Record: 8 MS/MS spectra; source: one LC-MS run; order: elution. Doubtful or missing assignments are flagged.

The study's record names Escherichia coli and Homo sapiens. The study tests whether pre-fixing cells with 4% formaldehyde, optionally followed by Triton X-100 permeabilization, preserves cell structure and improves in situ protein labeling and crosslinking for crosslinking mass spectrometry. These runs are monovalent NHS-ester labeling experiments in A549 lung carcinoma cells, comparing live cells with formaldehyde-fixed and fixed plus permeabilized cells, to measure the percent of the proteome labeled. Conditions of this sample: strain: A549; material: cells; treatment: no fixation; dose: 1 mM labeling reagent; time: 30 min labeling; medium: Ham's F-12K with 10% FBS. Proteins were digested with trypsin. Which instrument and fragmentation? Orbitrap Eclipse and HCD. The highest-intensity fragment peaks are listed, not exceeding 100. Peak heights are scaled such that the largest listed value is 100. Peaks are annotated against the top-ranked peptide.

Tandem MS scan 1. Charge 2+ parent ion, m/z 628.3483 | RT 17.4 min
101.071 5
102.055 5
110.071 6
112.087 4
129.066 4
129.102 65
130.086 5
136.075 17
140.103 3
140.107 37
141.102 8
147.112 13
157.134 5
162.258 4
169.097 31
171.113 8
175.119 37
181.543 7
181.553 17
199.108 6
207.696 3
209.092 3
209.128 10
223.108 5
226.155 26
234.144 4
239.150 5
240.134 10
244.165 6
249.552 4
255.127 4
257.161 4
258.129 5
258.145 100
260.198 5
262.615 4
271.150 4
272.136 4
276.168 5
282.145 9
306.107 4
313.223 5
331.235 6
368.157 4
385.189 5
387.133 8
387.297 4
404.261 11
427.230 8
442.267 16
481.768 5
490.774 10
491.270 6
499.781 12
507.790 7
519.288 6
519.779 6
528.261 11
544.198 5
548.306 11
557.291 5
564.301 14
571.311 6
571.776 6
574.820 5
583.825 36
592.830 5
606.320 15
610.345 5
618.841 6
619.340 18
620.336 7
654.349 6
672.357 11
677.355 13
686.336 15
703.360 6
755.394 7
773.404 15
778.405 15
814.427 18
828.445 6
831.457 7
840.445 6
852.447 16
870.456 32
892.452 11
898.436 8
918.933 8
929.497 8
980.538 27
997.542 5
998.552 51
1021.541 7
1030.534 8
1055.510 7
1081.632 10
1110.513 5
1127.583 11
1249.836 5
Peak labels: 102.06 imm(E); 209.13 b2-NH3; 226.16 b2; 240.13 y3-H2O; 258.15 y3; 442.27 y4; 490.77 b8-H2O++; 491.27 b8-NH3++; 499.78 b8++; 548.31 b9++; 557.29 b5; 564.30 y10++; 571.31 int(EEKK[Propionyl]); 574.82 b10-H2O++; 583.83 b10++; 619.34 precursor-H2O++; 686.34 b6; 814.43 b7; 828.45 y7; 929.50 y8; 980.54 b8-H2O; 998.55 b8; 1030.53 y9
Peptide: KPTTEEKK[Propionyl]PAA (0.75) / KPTTEEK[Propionyl]KPAA (0.10)

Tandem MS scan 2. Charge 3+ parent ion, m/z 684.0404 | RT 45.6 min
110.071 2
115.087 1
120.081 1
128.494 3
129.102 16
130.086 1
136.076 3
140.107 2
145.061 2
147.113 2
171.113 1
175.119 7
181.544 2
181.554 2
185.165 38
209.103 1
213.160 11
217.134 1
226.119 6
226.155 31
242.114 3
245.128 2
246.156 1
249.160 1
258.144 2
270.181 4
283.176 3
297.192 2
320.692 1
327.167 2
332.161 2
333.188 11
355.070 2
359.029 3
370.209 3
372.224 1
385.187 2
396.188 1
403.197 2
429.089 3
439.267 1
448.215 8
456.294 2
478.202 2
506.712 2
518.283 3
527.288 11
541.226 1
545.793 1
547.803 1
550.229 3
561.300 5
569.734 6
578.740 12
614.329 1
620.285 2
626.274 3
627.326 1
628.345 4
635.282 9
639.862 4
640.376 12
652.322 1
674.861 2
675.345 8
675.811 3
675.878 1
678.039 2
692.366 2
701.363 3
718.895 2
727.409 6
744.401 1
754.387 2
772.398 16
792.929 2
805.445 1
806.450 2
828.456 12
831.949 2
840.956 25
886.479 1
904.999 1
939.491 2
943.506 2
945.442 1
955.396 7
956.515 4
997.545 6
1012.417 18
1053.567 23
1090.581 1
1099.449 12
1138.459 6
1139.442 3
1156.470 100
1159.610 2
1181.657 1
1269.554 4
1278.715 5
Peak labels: 120.08 imm(F); 145.06 b2; 175.12 y1; 242.11 b3; 283.18 int(GPK); 297.19 int(APK); 320.69 y5++; 327.17 int(PQT); 332.16 int(PFS); 370.21 b4; 403.20 int(PFSA); 439.27 y3-NH3; 456.29 y3; 518.28 y9-H2O++; 527.29 y9++; 547.80 b11++; 614.33 b6; 628.35 int(PKPFSA); 639.86 y11++; 640.38 y5; 678.04 precursor-H2O+++; 701.36 b7; 718.90 y13++; 727.41 y6; 744.40 a8; 772.40 b8; 828.46 y7; 831.95 y15-H2O++; 840.96 y15++; 905.00 y16++; 939.49 y8-NH3; 956.52 y8; 997.55 b10; 1053.57 y9; 1181.66 y10; 1278.72 y11
Peptide: SGPKPFSAPKPQTSPSPK[Propionyl]R (0.90)

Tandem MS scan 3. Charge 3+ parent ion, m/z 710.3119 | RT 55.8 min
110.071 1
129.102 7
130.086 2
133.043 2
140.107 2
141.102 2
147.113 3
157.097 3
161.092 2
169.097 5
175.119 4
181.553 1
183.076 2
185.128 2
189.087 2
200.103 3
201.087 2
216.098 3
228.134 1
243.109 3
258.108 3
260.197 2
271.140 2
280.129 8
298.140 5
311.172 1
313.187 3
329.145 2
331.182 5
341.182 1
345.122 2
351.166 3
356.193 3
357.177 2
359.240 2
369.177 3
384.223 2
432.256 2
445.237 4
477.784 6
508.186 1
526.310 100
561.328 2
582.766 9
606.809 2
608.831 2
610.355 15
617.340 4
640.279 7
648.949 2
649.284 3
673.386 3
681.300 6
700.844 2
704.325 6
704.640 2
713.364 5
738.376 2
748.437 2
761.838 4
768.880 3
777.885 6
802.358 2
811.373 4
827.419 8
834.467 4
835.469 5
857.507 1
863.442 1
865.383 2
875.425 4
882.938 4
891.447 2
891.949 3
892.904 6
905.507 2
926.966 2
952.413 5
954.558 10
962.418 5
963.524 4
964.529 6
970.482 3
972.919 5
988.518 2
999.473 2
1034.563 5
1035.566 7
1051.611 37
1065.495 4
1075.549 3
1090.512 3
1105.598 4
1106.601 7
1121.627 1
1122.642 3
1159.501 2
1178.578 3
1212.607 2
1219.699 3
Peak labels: 133.04 imm(C(cam)); 157.10 a2; 175.12 y1; 331.18 y5++; 345.12 b3; 445.24 y7++; 508.19 b4; 582.77 y9++; 640.28 y10++; 648.95 y15+++; 649.28 y15+++ 13C; 681.30 y16+++; 704.33 y11++; 704.64 precursor-NH3+++; 761.84 y12++; 811.37 y13++; 892.90 y14++; 972.92 y15++
Peptide: SPC[Carbamidomethyl]YVDKN[Deamidated]C[Carbamidomethyl]DLDVAC[Carbamidomethyl]RR (0.90)

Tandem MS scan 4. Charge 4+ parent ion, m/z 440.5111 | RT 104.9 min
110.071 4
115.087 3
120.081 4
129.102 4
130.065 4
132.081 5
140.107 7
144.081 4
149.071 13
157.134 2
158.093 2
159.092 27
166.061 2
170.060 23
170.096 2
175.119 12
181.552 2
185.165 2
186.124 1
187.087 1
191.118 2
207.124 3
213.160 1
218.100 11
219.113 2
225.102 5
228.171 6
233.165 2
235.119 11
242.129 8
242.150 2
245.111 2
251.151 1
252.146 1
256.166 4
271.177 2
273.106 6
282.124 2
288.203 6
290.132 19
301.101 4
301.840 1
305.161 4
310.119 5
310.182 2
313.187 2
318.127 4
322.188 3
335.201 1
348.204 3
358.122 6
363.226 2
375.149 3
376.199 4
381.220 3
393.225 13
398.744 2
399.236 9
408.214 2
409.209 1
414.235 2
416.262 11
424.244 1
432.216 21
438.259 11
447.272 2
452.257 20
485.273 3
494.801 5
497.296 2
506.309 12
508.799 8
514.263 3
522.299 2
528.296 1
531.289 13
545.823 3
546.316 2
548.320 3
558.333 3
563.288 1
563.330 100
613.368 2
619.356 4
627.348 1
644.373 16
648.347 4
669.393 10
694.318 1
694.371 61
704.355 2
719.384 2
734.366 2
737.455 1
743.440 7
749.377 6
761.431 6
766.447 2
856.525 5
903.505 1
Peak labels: 110.07 imm(H); 157.13 a1; 158.09 y1-NH3; 175.12 y1; 228.17 a2; 256.17 b2; 271.18 y2-NH3; 288.20 y2; 301.84 b8+++; 313.19 b3; 335.20 b6++; 348.20 int(PHL); 399.24 y3-NH3; 414.24 int(GKLD); 416.26 y3; 447.27 int(PHLV); 452.26 b8++; 497.30 y8++; 508.80 b9++; 514.26 y4-NH3; 531.29 y4; 545.82 y9++; 558.33 b10++; 627.35 y5-NH3; 644.37 y5; 669.39 b6; 743.44 y6; 766.45 b7; 856.53 y7; 903.51 b8
Peptide: K[Propionyl]AGKLDPHLVLDQLR (0.65) / [Propionyl]-KAGKLDPHLVLDQLR (0.20)

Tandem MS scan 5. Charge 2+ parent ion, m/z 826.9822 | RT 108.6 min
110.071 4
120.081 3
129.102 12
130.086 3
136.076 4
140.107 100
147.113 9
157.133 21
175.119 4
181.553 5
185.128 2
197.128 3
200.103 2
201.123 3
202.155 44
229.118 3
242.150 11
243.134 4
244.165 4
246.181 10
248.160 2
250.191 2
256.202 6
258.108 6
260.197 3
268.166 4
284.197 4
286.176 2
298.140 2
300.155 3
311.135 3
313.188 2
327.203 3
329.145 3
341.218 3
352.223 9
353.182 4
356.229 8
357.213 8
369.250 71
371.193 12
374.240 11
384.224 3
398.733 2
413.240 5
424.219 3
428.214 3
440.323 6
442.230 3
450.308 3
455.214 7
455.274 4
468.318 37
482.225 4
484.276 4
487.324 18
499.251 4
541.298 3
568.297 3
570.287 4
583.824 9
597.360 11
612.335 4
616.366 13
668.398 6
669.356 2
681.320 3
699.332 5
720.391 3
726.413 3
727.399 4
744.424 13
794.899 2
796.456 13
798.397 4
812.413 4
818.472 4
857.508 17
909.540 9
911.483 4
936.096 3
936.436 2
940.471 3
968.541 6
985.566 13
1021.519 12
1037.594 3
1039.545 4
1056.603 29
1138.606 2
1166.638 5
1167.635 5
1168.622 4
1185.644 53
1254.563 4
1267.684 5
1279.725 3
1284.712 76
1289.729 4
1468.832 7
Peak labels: 129.10 y1-H2O; 130.09 y1-NH3; 147.11 y1; 157.13 a1; 200.10 int(AQ); 201.12 int(VE-CO); 229.12 int(VE); 242.15 int(QL); 243.13 int(EL); 246.18 y2; 256.20 int(K[Propionyl]V-CO); 258.11 int(QE); 284.20 int(K[Propionyl]V); 300.16 int(VEA); 311.14 int(EAQ-H2O); 313.19 int(AQL); 329.15 int(EAQ); 341.22 int(LQV); 352.22 b2-NH3; 353.18 int(LQE-H2O); 356.23 y3-H2O; 357.21 y3-NH3; 369.25 b2; 371.19 int(LQE); 374.24 y3; 398.73 b6++; 413.24 int(K[Propionyl]VE); 428.21 int(VEAQ); 440.32 a3; 442.23 int(EAQL); 450.31 b3-H2O; 455.27 b7++; 468.32 b3; 484.28 int(K[Propionyl]VEA); 487.32 y4; 499.25 int(QLQE); 583.82 b9++; 597.36 b4; 616.37 y5; 668.40 b5; 726.41 y6-H2O; 727.40 y6-NH3; 744.42 y6; 796.46 b6; 818.47 precursor-NH3++; 857.51 y7; 909.54 b7; 968.54 y8-NH3; 985.57 y8; 1037.59 b8; 1056.60 y9; 1166.64 b9; 1167.64 y10-H2O; 1168.62 y10-NH3; 1185.64 y10; 1267.68 y11-NH3; 1279.73 b10; 1284.71 y11; 1468.83 y12
Peptide: K[Propionyl]K[Propionyl]VEAQLQELQVK (0.90)

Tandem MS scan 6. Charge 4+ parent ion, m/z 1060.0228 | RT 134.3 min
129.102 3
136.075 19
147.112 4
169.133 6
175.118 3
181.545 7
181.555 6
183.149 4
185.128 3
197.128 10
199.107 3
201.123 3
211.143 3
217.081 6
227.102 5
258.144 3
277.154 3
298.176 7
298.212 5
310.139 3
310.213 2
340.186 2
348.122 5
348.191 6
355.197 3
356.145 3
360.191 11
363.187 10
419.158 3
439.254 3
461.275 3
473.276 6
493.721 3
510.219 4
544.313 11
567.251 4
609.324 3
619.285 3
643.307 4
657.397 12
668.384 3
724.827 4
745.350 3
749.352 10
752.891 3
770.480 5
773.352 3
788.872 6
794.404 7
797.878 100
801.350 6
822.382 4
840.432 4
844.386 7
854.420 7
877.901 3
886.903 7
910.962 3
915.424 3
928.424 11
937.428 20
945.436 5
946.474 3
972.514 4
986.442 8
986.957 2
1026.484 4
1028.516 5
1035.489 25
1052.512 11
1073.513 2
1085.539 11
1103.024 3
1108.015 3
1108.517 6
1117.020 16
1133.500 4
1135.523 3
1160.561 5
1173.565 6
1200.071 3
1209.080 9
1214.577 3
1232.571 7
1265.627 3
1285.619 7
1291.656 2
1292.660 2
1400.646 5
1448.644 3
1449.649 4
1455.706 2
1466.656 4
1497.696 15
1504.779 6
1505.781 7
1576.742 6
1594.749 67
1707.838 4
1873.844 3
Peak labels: 129.10 y1-H2O; 136.08 imm(Y); 147.11 y1; 169.13 int(PV-CO); 183.15 int(LP-CO); 185.13 int(LA); 197.13 int(PV); 199.11 int(TP); 211.14 int(LP); 217.08 b2; 227.10 int(PE); 258.14 y2-H2O; 277.15 int(YL); 298.18 int(PK[Lactyl]); 298.21 int(LAL); 310.14 int(PPD); 348.12 b3; 348.19 int(YLA); 355.20 int(GPK[Lactyl]); 356.15 int(PEE); 360.19 y6-H2O++; 363.19 y3; 419.16 b4; 461.28 int(YLAL); 473.28 int(PVYL); 510.22 int(PPDAE); 544.31 int(PVYLA); 609.32 y5; 643.31 y12++; 657.40 int(PVYLAL); 745.35 a7; 749.35 y14++; 773.35 b7; 788.87 y15-H2O++; 794.40 y7; 797.88 y15++; 822.38 b16++; 844.39 b8; 854.42 y16++; 877.90 b17-H2O++; 886.90 b17++; 910.96 y17++; 937.43 b18++; 945.44 b9; 946.47 y18++; 1026.48 b20-H2O++; 1028.52 y9; 1035.49 b20++; 1085.54 y10; 1108.02 b21-H2O++; 1108.52 b21-NH3++; 1117.02 b21++; 1160.56 b11; 1173.57 b22++; 1200.07 b23-H2O++; 1209.08 b23++; 1214.58 y11; 1265.63 b24++; 1285.62 y12; 1400.65 y13; 1497.70 y14; 1594.75 y15; 1707.84 y16; 1873.84 b18
Peptide: TDMAGPK[Lactyl]ATKSPEEGAETPVYLALLPPDAEGPHGQFVSEK (0.25)

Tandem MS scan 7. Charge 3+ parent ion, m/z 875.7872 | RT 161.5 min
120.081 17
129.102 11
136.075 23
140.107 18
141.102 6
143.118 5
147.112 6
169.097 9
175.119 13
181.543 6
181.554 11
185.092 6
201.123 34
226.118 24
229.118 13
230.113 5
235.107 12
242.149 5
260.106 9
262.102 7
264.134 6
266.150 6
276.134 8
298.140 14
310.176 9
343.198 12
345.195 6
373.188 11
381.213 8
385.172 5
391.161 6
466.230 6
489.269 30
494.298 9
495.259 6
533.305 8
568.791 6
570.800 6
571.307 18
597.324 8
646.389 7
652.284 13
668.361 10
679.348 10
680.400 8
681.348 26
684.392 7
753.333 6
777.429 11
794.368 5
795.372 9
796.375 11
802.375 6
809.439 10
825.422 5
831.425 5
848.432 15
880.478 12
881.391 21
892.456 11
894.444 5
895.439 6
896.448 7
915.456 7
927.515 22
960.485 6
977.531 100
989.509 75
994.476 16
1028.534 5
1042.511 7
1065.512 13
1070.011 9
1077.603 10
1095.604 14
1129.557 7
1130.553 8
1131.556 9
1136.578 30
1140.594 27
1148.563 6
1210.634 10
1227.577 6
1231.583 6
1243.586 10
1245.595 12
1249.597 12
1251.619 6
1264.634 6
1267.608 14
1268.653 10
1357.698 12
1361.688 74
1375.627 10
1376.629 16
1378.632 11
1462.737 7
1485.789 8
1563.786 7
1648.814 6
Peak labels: 120.08 imm(F); 129.10 y1-H2O; 136.08 imm(Y); 147.11 y1; 201.12 a2; 229.12 b2; 298.14 int(PAE); 310.18 y2; 343.20 b6++; 381.21 y3; 385.17 int(PAES); 489.27 y9++; 494.30 y4; 570.80 y10++; 597.32 int(PAESVL); 668.36 b6-NH3; 680.40 y6; 809.44 y7; 880.48 y8; 977.53 y9; 1140.59 y10; 1210.63 b11; 1251.62 y11-NH3; 1268.65 y11; 1357.70 b12
Peptide: DITGK[Carbamidomethyl]LKDPANFQYPAESVLAYK (0.55) / DITGKLK[Carbamidomethyl]DPANFQYPAESVLAYK (0.15)

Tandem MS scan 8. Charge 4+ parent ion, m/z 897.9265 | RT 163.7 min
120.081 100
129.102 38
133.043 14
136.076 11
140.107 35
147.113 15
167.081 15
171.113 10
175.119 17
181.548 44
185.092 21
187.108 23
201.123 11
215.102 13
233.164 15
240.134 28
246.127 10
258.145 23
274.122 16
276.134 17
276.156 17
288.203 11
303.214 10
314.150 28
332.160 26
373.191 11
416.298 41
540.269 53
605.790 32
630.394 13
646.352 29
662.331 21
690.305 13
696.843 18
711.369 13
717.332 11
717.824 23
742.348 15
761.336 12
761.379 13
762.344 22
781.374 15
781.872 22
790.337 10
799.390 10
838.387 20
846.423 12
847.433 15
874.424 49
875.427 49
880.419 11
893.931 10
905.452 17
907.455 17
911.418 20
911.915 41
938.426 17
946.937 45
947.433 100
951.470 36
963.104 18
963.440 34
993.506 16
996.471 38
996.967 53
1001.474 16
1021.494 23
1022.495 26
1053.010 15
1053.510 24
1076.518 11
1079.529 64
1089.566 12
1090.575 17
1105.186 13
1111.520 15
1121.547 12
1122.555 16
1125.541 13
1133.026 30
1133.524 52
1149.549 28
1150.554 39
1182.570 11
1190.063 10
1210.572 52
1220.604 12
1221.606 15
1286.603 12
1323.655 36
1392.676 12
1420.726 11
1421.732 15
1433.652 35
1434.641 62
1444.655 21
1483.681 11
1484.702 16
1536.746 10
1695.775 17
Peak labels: 129.10 y1-H2O; 133.04 imm(C(cam)); 147.11 y1; 171.11 int(VA); 187.11 a2; 215.10 b2; 246.13 int(LC[Carbamidomethyl]-CO); 258.15 y2-H2O; 274.12 int(LC[Carbamidomethyl]); 276.16 y2; 373.19 int(LQM); 540.27 b9++; 605.79 b10++; 646.35 y5; 662.33 b11++; 717.82 y13++; 742.35 b12++; 761.38 y6; 781.87 y14++; 838.39 b7; 875.43 b15-NH3++; 911.92 y16++; 938.43 y17-H2O++; 947.43 y17++; 951.47 b8; 963.44 y8; 996.97 y18++; 1053.51 y19++; 1079.53 b9; 1105.19 b29+++; 1125.54 y29+++; 1133.52 y20++; 1182.57 a10; 1190.06 y21++; 1210.57 b10; 1323.66 b11; 1434.64 y13; 1483.68 b12
Peptide: DVMQNHLLQMLC[Carbamidomethyl]LVAMEKPASTN[Deamidated]SDDVRDEK (0.80)